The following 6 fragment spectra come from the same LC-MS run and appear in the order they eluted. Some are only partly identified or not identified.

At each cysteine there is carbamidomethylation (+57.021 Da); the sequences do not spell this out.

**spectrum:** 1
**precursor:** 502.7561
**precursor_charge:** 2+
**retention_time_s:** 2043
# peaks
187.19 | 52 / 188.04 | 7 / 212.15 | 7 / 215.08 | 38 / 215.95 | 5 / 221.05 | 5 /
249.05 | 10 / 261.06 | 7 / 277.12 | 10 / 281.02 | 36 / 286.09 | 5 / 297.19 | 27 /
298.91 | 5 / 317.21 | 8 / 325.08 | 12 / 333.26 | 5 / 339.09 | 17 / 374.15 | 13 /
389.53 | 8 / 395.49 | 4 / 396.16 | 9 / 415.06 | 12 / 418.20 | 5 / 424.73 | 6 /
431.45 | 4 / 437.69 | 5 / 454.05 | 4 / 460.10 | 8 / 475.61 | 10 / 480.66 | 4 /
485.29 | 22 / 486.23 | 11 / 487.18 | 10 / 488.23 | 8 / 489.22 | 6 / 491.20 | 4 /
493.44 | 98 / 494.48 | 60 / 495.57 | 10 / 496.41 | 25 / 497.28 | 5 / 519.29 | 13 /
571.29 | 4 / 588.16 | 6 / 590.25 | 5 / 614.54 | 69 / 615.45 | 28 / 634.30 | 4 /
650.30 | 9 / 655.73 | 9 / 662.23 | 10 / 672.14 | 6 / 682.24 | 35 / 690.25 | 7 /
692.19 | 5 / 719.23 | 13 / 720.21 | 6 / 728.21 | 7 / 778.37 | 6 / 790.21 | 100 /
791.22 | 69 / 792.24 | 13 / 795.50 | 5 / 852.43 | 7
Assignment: TLAEDAAWK (outside chance, 35%)
Peak identities:
333.26: y2
590.25: y5
719.23: y6
790.21: y7
215.08: b2
286.09: b3
415.06: b4
672.14: b7
187.19: a2
493.44: parent-H2O(2+)
720.21: y6 isotope

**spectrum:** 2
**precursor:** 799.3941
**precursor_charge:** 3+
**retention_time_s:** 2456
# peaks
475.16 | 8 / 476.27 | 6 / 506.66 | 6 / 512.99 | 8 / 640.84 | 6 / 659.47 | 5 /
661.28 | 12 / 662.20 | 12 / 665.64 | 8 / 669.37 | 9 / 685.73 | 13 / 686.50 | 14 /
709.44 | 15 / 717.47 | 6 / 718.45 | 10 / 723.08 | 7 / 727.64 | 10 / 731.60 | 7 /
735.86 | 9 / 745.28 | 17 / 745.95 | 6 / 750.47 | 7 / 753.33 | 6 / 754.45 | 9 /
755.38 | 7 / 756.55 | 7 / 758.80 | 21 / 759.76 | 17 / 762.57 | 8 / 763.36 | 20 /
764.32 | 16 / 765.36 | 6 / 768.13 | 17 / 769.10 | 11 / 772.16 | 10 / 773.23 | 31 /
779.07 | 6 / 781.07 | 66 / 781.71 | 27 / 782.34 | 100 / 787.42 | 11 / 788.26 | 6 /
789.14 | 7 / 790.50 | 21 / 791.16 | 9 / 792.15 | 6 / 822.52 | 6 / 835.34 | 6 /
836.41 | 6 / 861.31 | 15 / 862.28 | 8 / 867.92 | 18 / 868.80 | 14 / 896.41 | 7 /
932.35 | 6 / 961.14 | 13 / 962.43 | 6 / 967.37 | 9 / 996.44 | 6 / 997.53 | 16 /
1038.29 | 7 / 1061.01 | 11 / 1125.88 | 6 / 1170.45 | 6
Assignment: unknown

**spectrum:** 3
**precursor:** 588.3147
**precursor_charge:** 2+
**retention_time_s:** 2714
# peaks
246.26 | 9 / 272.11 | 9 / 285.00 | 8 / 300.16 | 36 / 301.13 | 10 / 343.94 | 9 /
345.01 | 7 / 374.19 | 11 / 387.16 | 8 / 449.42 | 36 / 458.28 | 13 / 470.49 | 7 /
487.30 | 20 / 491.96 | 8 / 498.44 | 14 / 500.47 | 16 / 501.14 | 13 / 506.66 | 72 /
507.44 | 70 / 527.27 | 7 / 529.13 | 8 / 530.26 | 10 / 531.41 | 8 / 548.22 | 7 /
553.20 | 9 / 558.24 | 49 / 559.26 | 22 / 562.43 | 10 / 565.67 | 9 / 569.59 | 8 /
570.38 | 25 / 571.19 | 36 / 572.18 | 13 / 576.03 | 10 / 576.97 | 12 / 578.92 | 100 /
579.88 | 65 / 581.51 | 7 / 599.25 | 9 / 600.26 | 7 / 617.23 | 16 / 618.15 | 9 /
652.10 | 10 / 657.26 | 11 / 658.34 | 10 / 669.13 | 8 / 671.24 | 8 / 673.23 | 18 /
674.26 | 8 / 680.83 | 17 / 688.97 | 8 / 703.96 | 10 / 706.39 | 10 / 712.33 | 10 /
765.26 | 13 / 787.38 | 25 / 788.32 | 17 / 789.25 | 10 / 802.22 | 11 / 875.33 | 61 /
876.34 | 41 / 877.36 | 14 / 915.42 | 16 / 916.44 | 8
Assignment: YPQNWIQVK (probable, 95%)
Mods: none
Formula: C56H82N14O14
Theoretical neutral mass: 1174.6135 Da
Matched intensity: 27%
Peak identities:
246.26: y2
374.19: y3
487.30: y4
673.23: y5
787.38: y6
915.42: y7
458.28: y7(2+)
506.66: y8(2+)
802.22: b6
671.24: b5-H2O
578.92: parent-H2O(2+)
674.26: y5 isotope
916.44: y7 isotope

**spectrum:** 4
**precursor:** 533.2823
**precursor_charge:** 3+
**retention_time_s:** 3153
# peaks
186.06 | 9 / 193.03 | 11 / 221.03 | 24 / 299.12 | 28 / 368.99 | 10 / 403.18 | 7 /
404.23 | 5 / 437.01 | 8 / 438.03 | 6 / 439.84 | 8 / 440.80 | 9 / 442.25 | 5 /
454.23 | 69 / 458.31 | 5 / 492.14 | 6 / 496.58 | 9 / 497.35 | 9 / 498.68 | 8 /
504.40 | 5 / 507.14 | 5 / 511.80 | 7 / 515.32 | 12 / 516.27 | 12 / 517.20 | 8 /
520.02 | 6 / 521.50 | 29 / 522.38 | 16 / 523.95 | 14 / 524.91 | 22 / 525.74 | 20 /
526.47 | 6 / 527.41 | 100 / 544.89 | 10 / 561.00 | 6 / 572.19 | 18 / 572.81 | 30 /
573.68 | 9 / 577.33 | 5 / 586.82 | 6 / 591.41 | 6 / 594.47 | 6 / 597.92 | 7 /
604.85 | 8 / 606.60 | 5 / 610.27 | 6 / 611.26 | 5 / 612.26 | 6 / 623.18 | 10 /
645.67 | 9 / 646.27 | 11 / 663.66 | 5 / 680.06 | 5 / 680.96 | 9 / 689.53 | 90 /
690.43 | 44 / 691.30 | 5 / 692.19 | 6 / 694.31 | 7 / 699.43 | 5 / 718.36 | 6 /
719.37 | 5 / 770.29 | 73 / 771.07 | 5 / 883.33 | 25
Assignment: GYSFPKPTEVLMTK (probable, 95%)
Mods: none
Formula: C74H116N16O21S
Theoretical neutral mass: 1596.8222 Da
Matched intensity: 33%
Peak identities:
492.14: y4
591.41: y5
523.95: y9(2+)
572.81: y10(2+)
646.27: y11(2+)
689.53: y12(2+)
221.03: b2
439.84: b8(2+)
504.40: b9(2+)
544.89: b10-H2O(2+)
193.03: a2
527.41: parent-H2O(3+)

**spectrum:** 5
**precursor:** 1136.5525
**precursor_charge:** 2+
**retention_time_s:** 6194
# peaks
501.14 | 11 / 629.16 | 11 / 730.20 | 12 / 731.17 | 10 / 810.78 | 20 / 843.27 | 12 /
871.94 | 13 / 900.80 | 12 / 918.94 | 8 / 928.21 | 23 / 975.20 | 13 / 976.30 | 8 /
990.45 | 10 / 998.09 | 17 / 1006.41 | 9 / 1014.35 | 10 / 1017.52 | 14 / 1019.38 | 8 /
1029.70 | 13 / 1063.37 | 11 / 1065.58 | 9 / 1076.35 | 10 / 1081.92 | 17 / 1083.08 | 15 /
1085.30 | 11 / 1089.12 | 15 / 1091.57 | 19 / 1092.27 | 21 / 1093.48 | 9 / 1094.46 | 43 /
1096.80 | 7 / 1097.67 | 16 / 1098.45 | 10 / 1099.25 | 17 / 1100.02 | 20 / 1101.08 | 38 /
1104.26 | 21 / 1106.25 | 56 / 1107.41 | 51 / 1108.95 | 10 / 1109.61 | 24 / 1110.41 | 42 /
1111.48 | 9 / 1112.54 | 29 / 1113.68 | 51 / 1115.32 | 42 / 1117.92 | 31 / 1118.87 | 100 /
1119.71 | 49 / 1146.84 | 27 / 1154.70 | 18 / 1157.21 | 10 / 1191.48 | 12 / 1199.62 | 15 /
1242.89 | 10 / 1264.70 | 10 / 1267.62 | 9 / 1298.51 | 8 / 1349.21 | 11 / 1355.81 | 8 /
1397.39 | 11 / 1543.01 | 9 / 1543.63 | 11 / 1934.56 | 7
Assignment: none found

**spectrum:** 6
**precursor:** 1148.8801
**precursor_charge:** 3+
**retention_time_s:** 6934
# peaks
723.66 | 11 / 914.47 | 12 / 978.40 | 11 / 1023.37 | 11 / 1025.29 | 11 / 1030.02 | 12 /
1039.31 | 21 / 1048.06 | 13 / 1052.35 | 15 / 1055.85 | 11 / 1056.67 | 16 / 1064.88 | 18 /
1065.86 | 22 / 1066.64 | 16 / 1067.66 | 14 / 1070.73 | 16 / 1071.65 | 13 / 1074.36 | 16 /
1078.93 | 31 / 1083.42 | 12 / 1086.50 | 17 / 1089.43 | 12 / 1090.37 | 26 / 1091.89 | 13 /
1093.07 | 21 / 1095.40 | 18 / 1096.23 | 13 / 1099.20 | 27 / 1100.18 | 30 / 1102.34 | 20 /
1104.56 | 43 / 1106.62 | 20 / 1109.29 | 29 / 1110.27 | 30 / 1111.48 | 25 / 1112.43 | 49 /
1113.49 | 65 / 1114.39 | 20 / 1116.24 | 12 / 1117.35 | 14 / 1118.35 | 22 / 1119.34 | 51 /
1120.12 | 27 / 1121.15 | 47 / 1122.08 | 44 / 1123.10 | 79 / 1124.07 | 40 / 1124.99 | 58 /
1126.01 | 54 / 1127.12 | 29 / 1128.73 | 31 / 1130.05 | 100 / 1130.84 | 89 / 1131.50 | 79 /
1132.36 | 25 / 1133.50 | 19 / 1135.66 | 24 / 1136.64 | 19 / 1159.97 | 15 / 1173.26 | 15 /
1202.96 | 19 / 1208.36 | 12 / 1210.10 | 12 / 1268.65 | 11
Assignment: unknown

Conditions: Cleavage enzyme: trypsin. Tandem mass spectra were obtained by CID. Fragment masses are of low resolution, good to about 0.5 m/z.